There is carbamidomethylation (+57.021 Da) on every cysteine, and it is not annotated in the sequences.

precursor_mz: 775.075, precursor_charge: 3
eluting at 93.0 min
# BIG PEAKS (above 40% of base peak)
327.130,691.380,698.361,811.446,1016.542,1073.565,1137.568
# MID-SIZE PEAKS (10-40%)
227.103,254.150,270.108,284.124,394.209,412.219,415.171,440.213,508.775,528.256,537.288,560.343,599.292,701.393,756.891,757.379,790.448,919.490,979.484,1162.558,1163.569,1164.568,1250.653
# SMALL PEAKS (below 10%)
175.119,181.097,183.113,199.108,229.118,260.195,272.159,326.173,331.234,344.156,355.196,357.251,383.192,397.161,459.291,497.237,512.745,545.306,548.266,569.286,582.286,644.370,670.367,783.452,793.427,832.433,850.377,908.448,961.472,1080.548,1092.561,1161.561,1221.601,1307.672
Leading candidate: NYHIAVLPGDGIGPEVMTQALK (secure)
Modifications: none | Calculated mass: 2322.2042 Da | Share of listed intensity explained: 76% | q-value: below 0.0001 | Source protein: 3-isopropylmalate dehydrogenase (leuB, Q8X9Z9) | Protein positions: 4-25 | Organism: Escherichia coli | Neutral mass: 2322.203 Da | Order taken from the database: N1-H3, P8-D10, L21-K22
Explained peaks: internal PE-CO (199.108), internal PE (227.103), internal EV (229.118), y2 (260.195), internal PGD (270.108), y5-NH3++ (272.159), internal GPE (284.124), internal PEV (326.173), internal PGDG (327.130), y3 (331.234), internal LPGD (383.192), b3-H2O (397.161), b3 (415.171), internal PGDGI (440.213), y4 (459.291), internal PGDGIG (497.237), y9++ (508.775), b4 (528.256), y10++ (537.288), y5 (560.343), b11++ (569.286), b5 (599.292), a6 (670.367), y6 (691.380), b6 (698.361), y15++ (756.891), a7 (783.452), y7 (790.448), b7 (811.446), y8 (919.490), y9 (1016.542), y10 (1073.565), b10 (1080.548), b11 (1137.568), b12 (1250.653), b13 (1307.672)

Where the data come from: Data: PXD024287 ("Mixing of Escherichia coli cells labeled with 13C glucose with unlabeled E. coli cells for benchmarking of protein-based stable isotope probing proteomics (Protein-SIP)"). The sample derives from Escherichia coli. Conditions of this sample: strain: K-12; material: cell pellet; medium: M9 minimal medium with glucose. Proteolysis: trypsin. Data were collected with HCD fragmentation on Q Exactive Plus.